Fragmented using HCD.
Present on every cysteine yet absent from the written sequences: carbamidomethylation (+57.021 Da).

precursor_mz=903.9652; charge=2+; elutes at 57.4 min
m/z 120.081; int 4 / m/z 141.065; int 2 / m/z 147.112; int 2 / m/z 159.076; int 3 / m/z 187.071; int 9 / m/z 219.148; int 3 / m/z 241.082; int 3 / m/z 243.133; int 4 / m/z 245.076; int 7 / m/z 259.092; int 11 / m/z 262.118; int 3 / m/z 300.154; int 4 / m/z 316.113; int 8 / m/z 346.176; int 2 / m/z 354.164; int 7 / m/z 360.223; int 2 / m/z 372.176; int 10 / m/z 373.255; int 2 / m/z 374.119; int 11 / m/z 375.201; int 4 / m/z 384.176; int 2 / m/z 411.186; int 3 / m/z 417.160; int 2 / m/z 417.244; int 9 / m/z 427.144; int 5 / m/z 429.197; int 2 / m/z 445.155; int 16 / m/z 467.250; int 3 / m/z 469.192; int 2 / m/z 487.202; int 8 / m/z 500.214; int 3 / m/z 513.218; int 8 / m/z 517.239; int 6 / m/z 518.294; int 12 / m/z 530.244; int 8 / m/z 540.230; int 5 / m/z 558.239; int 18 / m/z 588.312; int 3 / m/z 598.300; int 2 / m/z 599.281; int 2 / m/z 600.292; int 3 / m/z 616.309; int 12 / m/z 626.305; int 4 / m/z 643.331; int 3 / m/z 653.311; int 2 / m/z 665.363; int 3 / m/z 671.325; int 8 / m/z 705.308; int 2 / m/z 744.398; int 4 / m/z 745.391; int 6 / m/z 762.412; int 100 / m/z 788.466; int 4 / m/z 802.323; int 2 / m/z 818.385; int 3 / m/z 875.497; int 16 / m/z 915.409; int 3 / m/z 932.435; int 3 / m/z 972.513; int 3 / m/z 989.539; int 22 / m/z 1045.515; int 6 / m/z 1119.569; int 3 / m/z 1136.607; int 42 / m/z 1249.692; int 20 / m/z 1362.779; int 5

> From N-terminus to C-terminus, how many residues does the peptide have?
16 residues.

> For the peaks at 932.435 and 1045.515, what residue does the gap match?
The spacing comes out at 113.080. That corresponds to leucine or isoleucine (L/I), residue mass 113.084.

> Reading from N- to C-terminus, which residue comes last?
Lysine [K].

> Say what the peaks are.
ion	m/z
y_1 +K	147.112
y_3 +NV	360.223
y_4 +G	417.244
y_5 +T	518.294
y_6 +F	665.363
y_7 +P	762.412
y_8 +I	875.497
y_9 +N	989.539
y_10 +F	1136.607
y_11 +L	1249.692
y_12 +L	1362.779
b_2 +AD	187.071
b_3 +E	316.113
b_4 +E	445.155
b_5 +L	558.239
b_6 +L	671.325
b_7 +F	818.385
b_8 +N	932.435
b_9 +I	1045.515
y_7-18	744.398
y_7-17	745.391
y_9-17	972.513
b_4-18	427.144
b_5-18	540.230
b_6-18	653.311
b_8-17	915.409
a_2	159.076
a_4	417.160
a_5	530.244
a_6	643.331
int(EE-18)	241.082
int(EL)	243.133
int(DE)	245.076
int(EE)	259.092
int(FN)	262.118
int(PFT)	346.176
int(EEL-18)	354.164
int(EEL)	372.176
int(DEE)	374.119
int(LFN)	375.201
int(DEEL)	487.202
int(PFTGN)	517.239
int(PFTGNV)	616.309
imm. F	120.081

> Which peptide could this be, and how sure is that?
ADEELLFNIPFTGNVK
Conf.: secure, 99%

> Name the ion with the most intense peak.
For m/z 762.412, the assignment is y_7: the last 7 residues (PFTGNVK), charge 1+.